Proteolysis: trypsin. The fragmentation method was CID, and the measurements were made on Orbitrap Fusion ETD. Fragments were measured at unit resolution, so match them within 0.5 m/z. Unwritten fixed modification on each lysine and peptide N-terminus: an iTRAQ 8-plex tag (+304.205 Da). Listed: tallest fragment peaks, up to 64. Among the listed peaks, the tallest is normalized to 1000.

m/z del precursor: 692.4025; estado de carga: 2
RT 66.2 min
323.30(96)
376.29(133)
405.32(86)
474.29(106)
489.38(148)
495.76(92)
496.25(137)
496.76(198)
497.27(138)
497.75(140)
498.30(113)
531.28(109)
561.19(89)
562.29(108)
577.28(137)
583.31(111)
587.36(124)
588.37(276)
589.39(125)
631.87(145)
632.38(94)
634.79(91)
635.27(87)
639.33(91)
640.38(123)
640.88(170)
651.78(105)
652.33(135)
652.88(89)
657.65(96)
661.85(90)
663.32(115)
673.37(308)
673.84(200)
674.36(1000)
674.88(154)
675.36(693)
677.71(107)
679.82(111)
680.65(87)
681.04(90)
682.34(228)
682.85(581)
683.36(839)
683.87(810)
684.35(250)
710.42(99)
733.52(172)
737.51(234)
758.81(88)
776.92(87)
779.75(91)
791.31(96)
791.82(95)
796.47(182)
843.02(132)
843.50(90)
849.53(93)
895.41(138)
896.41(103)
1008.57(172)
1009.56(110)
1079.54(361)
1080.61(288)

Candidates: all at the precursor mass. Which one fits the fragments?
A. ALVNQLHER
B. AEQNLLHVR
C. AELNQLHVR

It is A, ALVNQLHER.

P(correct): 0.95
Matched peaks:
* 376.29 = b1+
* 489.38 = b2+
* 588.37 = b3+
* 589.39 = b3+ 13C
* 682.34 = y5+
* 683.36 = prec-H2O++
* 796.47 = y6+
* 895.41 = y7+
* 1008.57 = y8+
* 1009.56 = y8+ 13C